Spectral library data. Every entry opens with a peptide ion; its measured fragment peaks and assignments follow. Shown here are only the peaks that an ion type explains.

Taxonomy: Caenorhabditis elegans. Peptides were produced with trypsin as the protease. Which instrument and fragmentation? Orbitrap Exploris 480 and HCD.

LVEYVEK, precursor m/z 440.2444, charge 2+
129.102 (17) y1-18
130.085 (9) y1-17
136.075 (69) immonium Y
147.112 (18) y1
185.164 (100) a2
201.124 (7) int. VE-28
213.159 (19) b2
229.117 (11) int. VE
258.143 (18) y2-18
276.155 (26) y2
293.112 (16) int. EY
374.168 (7) int. VEY-18
375.224 (16) y3
392.182 (17) int. VEY
538.288 (19) y4
649.317 (15) y5-18
667.326 (80) y5
766.397 (34) y6
Probability correct: 0.99